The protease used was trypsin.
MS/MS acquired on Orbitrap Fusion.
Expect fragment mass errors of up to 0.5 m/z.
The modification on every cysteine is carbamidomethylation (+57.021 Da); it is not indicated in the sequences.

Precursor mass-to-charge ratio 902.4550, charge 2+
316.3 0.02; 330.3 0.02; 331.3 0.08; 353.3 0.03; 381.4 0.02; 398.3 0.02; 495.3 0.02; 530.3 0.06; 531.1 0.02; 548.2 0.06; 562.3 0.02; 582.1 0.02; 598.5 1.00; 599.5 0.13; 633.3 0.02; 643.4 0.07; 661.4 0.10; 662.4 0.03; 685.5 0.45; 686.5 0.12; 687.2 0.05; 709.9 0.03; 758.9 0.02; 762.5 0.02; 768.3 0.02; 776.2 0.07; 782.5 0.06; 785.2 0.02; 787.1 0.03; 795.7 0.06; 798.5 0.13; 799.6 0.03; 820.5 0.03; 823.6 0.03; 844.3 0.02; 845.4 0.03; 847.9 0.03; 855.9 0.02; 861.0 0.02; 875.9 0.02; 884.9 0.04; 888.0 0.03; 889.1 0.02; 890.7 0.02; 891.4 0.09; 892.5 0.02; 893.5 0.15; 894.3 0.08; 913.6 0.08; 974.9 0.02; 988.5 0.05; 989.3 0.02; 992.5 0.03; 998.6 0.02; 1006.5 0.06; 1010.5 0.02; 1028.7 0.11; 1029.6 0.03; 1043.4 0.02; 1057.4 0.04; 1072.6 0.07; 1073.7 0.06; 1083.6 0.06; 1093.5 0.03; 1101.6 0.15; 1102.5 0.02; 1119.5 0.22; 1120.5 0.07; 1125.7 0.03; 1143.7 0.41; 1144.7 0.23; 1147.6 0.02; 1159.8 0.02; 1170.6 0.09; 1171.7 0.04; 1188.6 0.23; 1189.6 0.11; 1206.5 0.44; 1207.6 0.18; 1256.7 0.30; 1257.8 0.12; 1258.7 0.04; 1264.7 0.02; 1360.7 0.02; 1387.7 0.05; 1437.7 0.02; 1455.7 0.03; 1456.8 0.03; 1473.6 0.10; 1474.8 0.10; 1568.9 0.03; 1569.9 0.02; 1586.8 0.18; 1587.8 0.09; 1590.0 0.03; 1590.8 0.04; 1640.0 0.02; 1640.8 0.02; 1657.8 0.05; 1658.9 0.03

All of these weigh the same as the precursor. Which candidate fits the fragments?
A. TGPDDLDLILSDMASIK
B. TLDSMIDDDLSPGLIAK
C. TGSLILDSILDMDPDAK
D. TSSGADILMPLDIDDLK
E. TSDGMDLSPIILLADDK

Answer: B
The counts of b and y ions that match are 3 for A, 23 for B, 4 for C, 3 for D and 3 for E.

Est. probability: 99%
Peak labels: y_3 331.3, b_5-18 530.3, b_5 548.2, y_6 598.5, y_6 isotope 599.5, b_6-18 643.4, b_6 661.4, b_6 isotope 662.4, y_7 685.5, y_7 isotope 686.5, y_8 798.5, y_8 isotope 799.6, b_8 891.4, b_8 isotope 892.5, p-18^2+ 893.5, y_9 913.6, b_9-18 988.5, b_9-18 isotope 989.3, b_9 1006.5, y_10 1028.7, y_10 isotope 1029.6, b_10-18 1101.6, b_10-18 isotope 1102.5, b_10 1119.5, b_10 isotope 1120.5, y_11-18 1125.7, y_11 1143.7, y_11 isotope 1144.7, b_11-18 1188.6, b_11-18 isotope 1189.6, b_11 1206.5, b_11 isotope 1207.6, y_12 1256.7, y_12 isotope 1257.8, b_13 1360.7, y_13 1387.7, b_14-18 1455.7, y_14-18 1456.8, b_14 1473.6, y_14 1474.8, b_15-18 1568.9, b_15-18 isotope 1569.9, b_15 1586.8, b_15 isotope 1587.8, y_15 1590.0, b_16 1657.8, b_16 isotope 1658.9